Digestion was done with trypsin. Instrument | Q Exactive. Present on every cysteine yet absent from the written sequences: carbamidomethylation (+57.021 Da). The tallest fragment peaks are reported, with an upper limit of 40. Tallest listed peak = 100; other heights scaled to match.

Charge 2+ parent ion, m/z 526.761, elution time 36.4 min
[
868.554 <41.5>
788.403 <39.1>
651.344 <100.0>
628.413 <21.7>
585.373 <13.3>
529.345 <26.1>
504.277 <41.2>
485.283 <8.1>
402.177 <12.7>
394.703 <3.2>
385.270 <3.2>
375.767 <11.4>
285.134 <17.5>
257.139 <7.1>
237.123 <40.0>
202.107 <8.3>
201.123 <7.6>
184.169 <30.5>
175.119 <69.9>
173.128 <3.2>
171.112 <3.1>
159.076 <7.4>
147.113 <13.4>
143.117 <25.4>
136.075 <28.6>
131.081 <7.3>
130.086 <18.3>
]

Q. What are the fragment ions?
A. imm. Y at 136.075 | internal-TV-CO at 173.128 | y1 at 175.119 | internal-TV at 201.123 | a2 at 237.123 | internal-HF-CO at 257.139 | internal-HF at 285.134 | y6++ at 394.703 | b3 at 402.177 | y4 at 504.277 | y5 at 651.344 | y6 at 788.403

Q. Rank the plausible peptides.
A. TYHFTVQ(deam)R (0.95)

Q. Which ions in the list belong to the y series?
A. y1, y4, y5 and y6.